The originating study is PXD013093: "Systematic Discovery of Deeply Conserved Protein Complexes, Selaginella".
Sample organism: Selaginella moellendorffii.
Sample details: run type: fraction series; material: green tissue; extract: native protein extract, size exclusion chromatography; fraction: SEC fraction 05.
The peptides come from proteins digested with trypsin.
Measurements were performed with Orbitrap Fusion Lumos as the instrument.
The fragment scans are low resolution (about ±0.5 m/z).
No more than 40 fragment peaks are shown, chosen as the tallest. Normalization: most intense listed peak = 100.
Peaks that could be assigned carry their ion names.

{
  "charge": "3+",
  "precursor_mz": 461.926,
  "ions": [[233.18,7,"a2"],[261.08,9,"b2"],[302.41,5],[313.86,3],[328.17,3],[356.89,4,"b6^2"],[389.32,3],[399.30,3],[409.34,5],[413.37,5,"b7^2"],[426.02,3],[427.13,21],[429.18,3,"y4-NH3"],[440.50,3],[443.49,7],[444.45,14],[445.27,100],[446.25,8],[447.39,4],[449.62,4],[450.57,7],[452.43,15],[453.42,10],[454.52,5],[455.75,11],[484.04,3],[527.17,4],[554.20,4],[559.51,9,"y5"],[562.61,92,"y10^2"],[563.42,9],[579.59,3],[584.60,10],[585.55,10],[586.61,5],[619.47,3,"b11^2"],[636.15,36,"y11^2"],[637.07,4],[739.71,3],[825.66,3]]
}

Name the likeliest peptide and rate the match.
LFAHQDLLDLAK
Est. probability: 99%
Other candidates: none in contention

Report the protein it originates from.
ornithine carbamoyltransferase (SELMODRAFT_184194, D8SZY7), residues 163 to 174; it is shared, with other genes numbering 1.